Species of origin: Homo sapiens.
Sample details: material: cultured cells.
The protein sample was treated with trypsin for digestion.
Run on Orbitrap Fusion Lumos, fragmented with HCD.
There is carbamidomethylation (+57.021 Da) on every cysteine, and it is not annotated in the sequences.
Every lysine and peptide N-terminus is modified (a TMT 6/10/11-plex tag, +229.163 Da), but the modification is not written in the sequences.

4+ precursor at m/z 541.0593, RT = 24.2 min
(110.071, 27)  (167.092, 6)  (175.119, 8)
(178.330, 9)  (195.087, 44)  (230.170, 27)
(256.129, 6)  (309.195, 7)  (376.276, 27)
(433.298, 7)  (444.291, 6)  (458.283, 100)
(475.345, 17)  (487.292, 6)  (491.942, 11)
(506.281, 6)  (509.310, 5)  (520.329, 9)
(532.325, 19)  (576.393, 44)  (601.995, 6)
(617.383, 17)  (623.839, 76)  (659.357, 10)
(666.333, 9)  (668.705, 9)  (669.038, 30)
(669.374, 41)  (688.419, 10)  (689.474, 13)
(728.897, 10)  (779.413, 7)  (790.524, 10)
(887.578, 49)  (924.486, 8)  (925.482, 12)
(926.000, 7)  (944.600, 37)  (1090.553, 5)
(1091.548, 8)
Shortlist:
#1 KQEESADARAPSGK (0.99)
Monoisotopic mass: 2160.2107 Da; Precursor error: -1.2 ppm; Explained intensity: 42%; Bonds covered: 8 of 13; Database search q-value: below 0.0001; Species: Homo sapiens; Observed mass: 2160.208 Da
Peak assignments: whole tag (230.17), APS internal (256.13), y4 2+ (309.20), y1 (376.28), y2 (433.30), y7 2+ (458.28), b4 2+ (487.29), b9 3+ (491.94), y3 (520.33), y4 (617.38), b7 2+ (623.84), b8 2+ (659.36), y5 (688.42), b9-NH3 2+ (728.90)